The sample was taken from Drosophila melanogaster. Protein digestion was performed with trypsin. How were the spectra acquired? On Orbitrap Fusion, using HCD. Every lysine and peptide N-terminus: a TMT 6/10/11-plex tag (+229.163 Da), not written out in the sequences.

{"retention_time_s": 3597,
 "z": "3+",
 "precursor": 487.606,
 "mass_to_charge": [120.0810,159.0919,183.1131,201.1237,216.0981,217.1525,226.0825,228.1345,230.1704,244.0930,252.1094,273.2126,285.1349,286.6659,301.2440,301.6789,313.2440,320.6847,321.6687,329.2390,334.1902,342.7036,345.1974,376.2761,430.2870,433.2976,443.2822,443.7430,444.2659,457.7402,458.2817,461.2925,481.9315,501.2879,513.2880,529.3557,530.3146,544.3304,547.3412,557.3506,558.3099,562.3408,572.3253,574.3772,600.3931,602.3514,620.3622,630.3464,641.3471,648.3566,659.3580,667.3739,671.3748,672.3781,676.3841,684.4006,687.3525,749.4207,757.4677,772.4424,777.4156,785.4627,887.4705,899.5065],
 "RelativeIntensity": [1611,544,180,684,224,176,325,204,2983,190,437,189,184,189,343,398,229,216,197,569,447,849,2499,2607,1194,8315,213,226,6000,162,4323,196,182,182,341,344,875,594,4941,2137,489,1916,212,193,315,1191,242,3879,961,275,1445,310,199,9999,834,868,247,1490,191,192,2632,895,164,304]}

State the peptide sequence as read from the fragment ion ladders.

Precursor: m/z 487.606; charge: 3+; neutral mass: 1459.796 Da.

The y-ion series, read from the C-terminus, with a start of 19.018 (water plus a proton):
y1 376.2761: +357.2583 = K(+229.16)
y2 433.2976: +57.0215 = G
y3 547.3412: +114.0436 = N
y4 684.4006: +137.0594 = H
The gap from the last y ion to the whole peptide (MH+) is 776.40, which corresponds to unidentified residues

Starting from a proton (1.007), the b series reads from the N-terminus:
b1 329.2390: +328.2317 = V with the terminal +229.16
b2 444.2659: +115.0269 = D
b3 630.3464: +186.0805 = W
b4 777.4156: +147.0692 = F

This spectrum was matched to VDWFHNGK, which has a computed mass of 1459.798 Da.

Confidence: very strong
Ions assigned: 376.2761: y1, 433.2976: y2, 217.1525: y2^2, 547.3412: y3, 684.4006: y4, 342.7036: y4^2, 329.2390: b1, 444.2659: b2, 630.3464: b3, 777.4156: b4, 457.7402: b5^2, 530.3146: y3-NH3, 667.3739: y4-NH3, 334.1902: y4-NH3^2, 301.2440: a1, 602.3514: a3, 749.4207: a4, 481.9315: precursor-NH3^3, 252.1094: int. HN, 285.1349: int. FH, 120.0810: imm F, 159.0919: imm W, 230.1704: tag ion